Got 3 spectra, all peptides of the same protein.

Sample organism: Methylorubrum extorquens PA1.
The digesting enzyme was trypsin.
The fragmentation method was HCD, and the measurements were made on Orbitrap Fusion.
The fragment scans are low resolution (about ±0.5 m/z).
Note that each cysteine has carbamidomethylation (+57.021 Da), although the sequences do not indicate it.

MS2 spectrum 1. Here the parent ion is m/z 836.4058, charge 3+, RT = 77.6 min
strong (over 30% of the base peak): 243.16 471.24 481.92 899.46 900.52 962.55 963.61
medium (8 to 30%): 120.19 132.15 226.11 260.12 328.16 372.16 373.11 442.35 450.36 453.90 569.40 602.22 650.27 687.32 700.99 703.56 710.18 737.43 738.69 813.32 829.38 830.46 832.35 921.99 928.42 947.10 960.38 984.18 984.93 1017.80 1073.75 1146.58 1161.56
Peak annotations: 120.19 is imm F | 226.11 is b2-NH3 | 243.16 is b2 | 260.12 is y2 | 372.16 is b3 | 471.24 is b4 | 481.92 is y8^2+ | 602.22 is b5 | 650.27 is y5 | 737.43 is y6 | 829.38 is b7 | 830.46 is precursor-H2O^3+ | 962.55 is y8 | 963.61 is y8 13C | 1161.56 is y10
Possible peptides:
* NQEVMNLFNQQAQPQSFDQIK, probability 99%

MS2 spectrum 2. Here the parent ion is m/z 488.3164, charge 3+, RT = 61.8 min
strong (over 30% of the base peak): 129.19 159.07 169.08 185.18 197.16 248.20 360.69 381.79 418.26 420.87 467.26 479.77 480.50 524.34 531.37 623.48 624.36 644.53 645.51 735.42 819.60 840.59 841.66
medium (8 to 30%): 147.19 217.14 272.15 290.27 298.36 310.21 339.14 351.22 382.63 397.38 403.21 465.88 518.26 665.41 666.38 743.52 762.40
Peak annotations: 129.19 is y1-H2O | 147.19 is y1 | 248.20 is y2 | 339.14 is b3 | 360.69 is b7^2+ | 418.26 is y4 | 420.87 is y8^2+ | 467.26 is b4 or b9^2+ | 524.34 is b5 | 531.37 is y5 | 623.48 is b6 | 624.36 is b6 13C | 644.53 is y6 | 645.51 is y6 13C | 743.52 is y7 | 819.60 is b8 | 840.59 is y8
Possible peptides:
* KPIQGVPVLLGITK, probability 99%

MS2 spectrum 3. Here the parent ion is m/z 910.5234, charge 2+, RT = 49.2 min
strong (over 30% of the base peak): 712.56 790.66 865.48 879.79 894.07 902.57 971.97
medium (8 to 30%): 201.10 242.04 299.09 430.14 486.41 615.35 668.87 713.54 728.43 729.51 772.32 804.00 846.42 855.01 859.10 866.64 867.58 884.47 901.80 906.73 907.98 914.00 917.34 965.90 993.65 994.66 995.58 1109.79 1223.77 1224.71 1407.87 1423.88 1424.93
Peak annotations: 242.04 is b2 | 299.09 is b3 | 486.41 is y4 | 615.35 is y5 | 712.56 is b7 | 713.54 is b7 13C | 728.43 is y6 | 865.48 is y7 | 866.64 is y7 13C | 901.80 is precursor-H2O^2+ | 993.65 is y8
Possible peptides:
* LQGVSINDKHIEVIVR, probability 99%

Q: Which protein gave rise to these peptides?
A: DNA-directed RNA polymerase subunit beta' (rpoC, A9W8N9).

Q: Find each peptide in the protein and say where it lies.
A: NQEVMNLFNQQAQPQSFDQIK (2-22), LQGVSINDKHIEVIVR (1245-1260), KPIQGVPVLLGITK (1300-1313).

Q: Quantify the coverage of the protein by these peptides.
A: Coverage 4% (51/1405 residues).